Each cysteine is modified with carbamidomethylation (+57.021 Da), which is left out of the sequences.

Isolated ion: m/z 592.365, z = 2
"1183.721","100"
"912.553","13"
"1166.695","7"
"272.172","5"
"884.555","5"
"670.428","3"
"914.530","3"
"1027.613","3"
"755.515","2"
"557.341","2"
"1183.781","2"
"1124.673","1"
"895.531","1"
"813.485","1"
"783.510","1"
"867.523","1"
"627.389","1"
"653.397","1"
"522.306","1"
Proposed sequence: RITSVLIEPR, probability 0.99
Modified residues: none; Elemental formula: C52H94N16O15; Theoretical neutral mass: 1182.7085 Da; Intensity explained: 92%; Cleavages seen: 7 of 9; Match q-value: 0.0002; Measured neutral mass: 1182.715 Da; Residues the ladder does not order: S4-V5, P9-R10
Marked peaks: 272.172 = y2 | 627.389 = y5 | 813.485 = y7 | 914.530 = y8 | 1027.613 = y9 | 557.341 = b5 | 670.428 = b6 | 783.510 = b7 | 912.553 = b8 | 653.397 = b6-NH3 | 895.531 = b8-NH3 | 755.515 = a7 | 884.555 = a8 | 1183.721 = prec

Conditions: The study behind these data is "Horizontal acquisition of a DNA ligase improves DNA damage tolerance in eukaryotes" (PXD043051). Origin (species): Adineta vaga. Digest: trypsin. Measured on timsTOF Pro.